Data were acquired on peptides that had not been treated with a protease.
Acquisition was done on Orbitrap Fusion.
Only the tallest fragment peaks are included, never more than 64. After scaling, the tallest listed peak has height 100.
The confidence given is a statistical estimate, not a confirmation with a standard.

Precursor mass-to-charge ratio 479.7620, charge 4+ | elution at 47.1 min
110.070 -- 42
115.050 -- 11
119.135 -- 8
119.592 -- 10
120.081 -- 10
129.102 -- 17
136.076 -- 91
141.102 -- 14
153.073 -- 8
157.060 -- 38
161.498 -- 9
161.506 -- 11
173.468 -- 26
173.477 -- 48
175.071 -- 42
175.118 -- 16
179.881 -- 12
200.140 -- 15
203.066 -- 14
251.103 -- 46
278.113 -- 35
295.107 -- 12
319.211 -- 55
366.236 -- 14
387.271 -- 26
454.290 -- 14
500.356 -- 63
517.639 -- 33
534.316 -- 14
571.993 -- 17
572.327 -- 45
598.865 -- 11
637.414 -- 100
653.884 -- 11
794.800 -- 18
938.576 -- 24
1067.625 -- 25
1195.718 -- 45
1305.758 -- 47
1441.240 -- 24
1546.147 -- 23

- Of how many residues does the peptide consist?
  16 residues.

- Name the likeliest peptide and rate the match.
    SDYNIQKESTLHLVLR, 99%

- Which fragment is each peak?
  110.07 is immonium H, 136.08 is immonium Y, 175.07 is a2+, 175.12 is y1+, 203.07 is b2+, 278.11 is int(YN), 319.21 is y5++, 387.27 is y3+, 500.36 is y4+, 517.64 is y13+++, 534.32 is y9++, 571.99 is y14+++, 637.41 is y5+, 653.88 is y11-NH3++, 938.58 is y8+, 1067.63 is y9+, 1195.72 is y10+, 1305.76 is y11-H2O+